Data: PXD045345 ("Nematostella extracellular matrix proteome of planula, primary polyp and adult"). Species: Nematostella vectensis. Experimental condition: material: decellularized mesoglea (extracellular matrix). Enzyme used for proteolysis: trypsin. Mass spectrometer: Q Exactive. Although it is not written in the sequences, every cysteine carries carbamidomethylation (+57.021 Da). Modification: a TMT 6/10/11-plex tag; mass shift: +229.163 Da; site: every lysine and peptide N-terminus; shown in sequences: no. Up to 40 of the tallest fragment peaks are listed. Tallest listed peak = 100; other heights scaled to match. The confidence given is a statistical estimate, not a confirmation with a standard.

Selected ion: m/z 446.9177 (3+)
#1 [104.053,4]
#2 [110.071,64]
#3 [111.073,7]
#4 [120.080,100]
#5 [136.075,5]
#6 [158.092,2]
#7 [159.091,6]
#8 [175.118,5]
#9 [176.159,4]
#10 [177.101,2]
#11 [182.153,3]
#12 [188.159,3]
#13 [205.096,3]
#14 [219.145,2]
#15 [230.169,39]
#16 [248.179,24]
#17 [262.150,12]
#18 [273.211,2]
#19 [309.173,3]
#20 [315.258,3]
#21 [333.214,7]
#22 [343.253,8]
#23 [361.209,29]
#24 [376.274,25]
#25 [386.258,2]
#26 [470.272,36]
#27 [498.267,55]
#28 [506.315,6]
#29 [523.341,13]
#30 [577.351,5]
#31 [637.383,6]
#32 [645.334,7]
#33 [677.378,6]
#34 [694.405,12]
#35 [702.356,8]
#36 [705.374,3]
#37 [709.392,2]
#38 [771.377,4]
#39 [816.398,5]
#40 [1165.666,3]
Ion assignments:
y1 +K: 376.274
y2 +F: 523.341
y3 +N: 637.383
y4 +G: 694.405
b1 +M: 361.209
b2 +H: 498.267
b3 +F: 645.334
b4 +G: 702.356
b5 +N: 816.398
y2-NH3: 506.315
y4-NH3: 677.378
a1: 333.214
a2: 470.272
internal FG-CO: 177.101
internal FG: 205.096
immonium M: 104.053
immonium H: 110.071
immonium F: 120.080
tag ion: 230.169
immonium H iso1: 111.073
Possible identities: {"MHFGNFK": 0.99}
Elemental formula: C57[13C]8H97N13[15N]2O13S; Precursor mass error: -0.5 ppm; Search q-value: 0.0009; Protein match: Aerolysin-like C-terminal domain-containing protein (NEMVEDRAFT_v1g239031, A7RL11); Protein's organism: Nematostella vectensis; Order not shown by the fragments: none